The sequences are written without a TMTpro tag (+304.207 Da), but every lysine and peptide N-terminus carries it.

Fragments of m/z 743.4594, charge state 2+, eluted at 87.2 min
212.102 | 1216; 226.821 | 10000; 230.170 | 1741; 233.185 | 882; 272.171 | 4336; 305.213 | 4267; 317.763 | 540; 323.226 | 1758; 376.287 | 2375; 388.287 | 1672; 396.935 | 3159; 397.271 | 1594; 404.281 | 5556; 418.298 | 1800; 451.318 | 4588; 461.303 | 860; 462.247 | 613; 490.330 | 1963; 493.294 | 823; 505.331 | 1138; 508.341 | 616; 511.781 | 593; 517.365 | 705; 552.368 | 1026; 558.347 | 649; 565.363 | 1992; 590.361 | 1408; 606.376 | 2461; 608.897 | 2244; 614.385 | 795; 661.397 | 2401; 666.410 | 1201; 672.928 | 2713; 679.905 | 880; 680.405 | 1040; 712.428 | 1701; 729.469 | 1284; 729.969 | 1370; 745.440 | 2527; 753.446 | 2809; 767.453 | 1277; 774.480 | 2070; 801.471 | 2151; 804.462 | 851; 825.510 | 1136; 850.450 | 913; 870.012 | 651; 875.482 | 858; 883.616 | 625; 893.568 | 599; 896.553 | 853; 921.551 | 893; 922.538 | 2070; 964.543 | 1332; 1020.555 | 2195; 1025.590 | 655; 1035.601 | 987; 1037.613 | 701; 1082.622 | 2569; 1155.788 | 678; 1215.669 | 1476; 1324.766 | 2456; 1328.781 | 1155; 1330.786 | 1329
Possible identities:
1) VWALFNK, 99%
Elemental formula: C60[13C]14H114N12[15N]4O15 | Precursor error: +2.8 ppm | Explained intensity: 29% | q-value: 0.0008 | Neutral mass: 1484.904 Da | Order not fixed by the main ion series: none
Assignments: 451.318 = y1; 565.363 = y2; 712.428 = y3; 825.510 = y4; 896.553 = y5; 1082.622 = y6; 404.281 = b1; 590.361 = b2; 661.397 = b3; 774.480 = b4; 921.551 = b5; 1035.601 = b6; 376.287 = a1; 305.213 = cleaved tag

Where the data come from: The peptides result from digestion with trypsin. Instrument: Orbitrap Fusion Lumos.